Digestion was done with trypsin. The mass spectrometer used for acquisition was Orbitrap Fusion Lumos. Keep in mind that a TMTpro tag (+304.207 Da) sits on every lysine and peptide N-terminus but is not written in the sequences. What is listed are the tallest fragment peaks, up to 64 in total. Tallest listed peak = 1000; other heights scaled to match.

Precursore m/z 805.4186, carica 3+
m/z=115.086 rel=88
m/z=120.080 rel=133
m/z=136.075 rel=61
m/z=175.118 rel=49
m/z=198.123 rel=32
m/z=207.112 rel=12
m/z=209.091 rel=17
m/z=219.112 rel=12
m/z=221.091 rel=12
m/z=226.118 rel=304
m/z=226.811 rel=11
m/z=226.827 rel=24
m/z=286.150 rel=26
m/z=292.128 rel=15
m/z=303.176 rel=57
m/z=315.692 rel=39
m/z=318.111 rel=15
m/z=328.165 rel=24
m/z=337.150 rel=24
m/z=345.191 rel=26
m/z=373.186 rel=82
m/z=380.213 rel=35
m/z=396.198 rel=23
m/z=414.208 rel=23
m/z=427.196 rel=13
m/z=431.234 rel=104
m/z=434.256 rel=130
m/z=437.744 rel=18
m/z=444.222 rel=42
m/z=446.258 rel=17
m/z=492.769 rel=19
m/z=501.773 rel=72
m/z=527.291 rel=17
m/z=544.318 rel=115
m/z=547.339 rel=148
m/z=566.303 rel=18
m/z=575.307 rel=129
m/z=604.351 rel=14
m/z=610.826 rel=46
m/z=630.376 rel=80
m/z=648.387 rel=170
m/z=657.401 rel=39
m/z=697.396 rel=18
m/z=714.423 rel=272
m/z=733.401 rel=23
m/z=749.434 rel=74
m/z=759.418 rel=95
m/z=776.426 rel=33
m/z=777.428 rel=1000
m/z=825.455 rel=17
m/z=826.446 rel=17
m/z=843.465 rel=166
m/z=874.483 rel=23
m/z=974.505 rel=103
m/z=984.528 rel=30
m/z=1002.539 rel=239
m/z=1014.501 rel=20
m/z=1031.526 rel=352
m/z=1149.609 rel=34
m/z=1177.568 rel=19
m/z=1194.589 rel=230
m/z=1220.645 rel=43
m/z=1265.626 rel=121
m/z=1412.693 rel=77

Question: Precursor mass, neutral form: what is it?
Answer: (m/z − 1.00728) × 3 = 2413.234 Da.

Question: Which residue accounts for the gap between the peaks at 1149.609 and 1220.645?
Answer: Observed difference: 71.036. Matching residue: alanine (A). Residue mass: 71.037.

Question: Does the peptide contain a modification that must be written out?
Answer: No.

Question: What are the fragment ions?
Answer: {"175.118": "y1", "303.176": "y2", "431.234": "y3", "544.318": "y4", "657.401": "y5", "714.423": "y6", "843.465": "y7", "974.505": "y8", "1031.526": "y9", "1194.589": "y10", "1265.626": "y11", "1412.693": "y12", "434.256": "b1", "547.339": "b2", "648.387": "b3", "777.428": "b4", "874.483": "b5", "1002.539": "b6", "1149.609": "b7", "1220.645": "b8", "286.150": "y2-NH3", "414.208": "y3-NH3", "527.291": "y4-NH3", "697.396": "y6-NH3", "825.455": "y7-H2O", "826.446": "y7-NH3", "1014.501": "y9-NH3", "1177.568": "y10-NH3", "630.376": "b3-H2O", "759.418": "b4-H2O", "984.528": "b6-H2O", "749.434": "a4", "198.123": "internal-PQ-CO", "219.112": "internal-FA", "221.091": "internal-YG", "226.118": "internal-PQ", "292.128": "internal-AYG", "318.111": "internal-GME", "373.186": "internal-PQF", "444.222": "internal-PQFA", "120.080": "imm. F", "136.075": "imm. Y"}

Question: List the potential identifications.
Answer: EITEPQFAYGMEGLLQQR [99%]

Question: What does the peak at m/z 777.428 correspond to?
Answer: m/z: 777.428 | Ion: b4 | Description: the first 4 residues (EITE), charge 1+